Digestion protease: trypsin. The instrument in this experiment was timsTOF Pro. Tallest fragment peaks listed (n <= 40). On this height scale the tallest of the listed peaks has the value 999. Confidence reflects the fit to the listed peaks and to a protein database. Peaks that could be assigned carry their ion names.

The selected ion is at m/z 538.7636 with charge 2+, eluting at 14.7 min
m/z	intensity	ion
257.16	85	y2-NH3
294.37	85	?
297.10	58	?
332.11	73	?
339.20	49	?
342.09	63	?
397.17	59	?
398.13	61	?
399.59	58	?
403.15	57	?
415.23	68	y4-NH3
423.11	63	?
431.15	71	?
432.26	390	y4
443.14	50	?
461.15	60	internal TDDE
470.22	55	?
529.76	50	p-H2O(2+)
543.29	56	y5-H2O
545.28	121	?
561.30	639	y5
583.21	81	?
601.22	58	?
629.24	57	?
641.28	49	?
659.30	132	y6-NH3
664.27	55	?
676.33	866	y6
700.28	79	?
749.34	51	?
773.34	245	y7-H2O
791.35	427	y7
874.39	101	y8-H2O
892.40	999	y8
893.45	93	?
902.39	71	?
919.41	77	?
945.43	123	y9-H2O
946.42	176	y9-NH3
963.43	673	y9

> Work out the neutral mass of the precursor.
It is 1075.513 Da, since (m/z − 1.00728) × 2 gives that value.

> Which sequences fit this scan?
- IATDDEASVR - 99%

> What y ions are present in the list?
y4, y5, y6, y7, y8 and y9.

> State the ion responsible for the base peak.
m/z 892.40 = y8; the last 8 residues (TDDEASVR), charge 1+.